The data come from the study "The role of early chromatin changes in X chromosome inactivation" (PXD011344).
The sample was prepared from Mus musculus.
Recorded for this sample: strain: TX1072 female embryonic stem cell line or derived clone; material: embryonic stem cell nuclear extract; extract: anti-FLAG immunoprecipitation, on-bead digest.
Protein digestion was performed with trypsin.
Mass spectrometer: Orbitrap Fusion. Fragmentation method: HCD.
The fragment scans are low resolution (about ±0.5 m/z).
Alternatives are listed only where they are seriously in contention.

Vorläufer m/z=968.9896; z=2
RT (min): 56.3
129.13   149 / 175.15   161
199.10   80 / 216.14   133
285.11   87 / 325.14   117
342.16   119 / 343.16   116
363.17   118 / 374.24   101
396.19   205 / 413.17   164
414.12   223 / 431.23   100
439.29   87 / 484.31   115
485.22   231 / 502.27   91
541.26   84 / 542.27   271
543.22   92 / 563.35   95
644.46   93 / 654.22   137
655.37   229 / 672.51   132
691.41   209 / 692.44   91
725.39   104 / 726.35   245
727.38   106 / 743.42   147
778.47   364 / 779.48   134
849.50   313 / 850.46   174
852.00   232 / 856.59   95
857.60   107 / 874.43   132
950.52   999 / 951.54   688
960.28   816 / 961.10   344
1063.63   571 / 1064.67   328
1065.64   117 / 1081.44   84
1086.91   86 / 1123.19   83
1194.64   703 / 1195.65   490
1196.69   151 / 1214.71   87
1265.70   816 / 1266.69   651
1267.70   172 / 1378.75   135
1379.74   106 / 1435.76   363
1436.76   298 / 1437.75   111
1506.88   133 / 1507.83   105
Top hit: QSGSAAGLAMITASGATVTSR
Confidence in the match: 0.99
Runners-up: -
Modified residues: none; Molecular formula: C78H137N25O30S; Share of listed intensity explained: 81%; Bond coverage: 14 of 20; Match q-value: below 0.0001; Protein: Neuron navigator 2 (Nav2, V9GXT3); Neutral mass: 1935.965 Da
Explained peaks:
y1 +R 175.15
y3 +TS 363.17
y5 +TV 563.35
y7 +GA 691.41
y8 +S 778.47
y9 +A 849.50
y10 +T 950.52
y11 +I 1063.63
y12 +M 1194.64
y13 +A 1265.70
y14 +L 1378.75
y15 +G 1435.76
y16 +A 1506.88
b2 +QS 216.14
b5 +GSA 431.23
b6 +A 502.27
b8 +GL 672.51
b9 +A 743.42
b10 +M 874.43
b2-NH3 199.10
b4-H2O 342.16
b5-H2O 413.17
b5-NH3 414.12
b6-H2O 484.31
b6-NH3 485.22
b7-H2O 541.26
b7-NH3 542.27
b8-NH3 655.37
b9-H2O 725.39
b9-NH3 726.35
a8 644.46
prec-H2O(2+) 960.28
b7-NH3+i 543.22
y7+i 692.44
b9-NH3+i 727.38
y8+i 779.48
y9+i 850.46
y10+i 951.54
y11+i 1064.67
y12+i 1195.65
y13+i 1266.69
y14+i 1379.74
y15+i 1436.76
y16+i 1507.83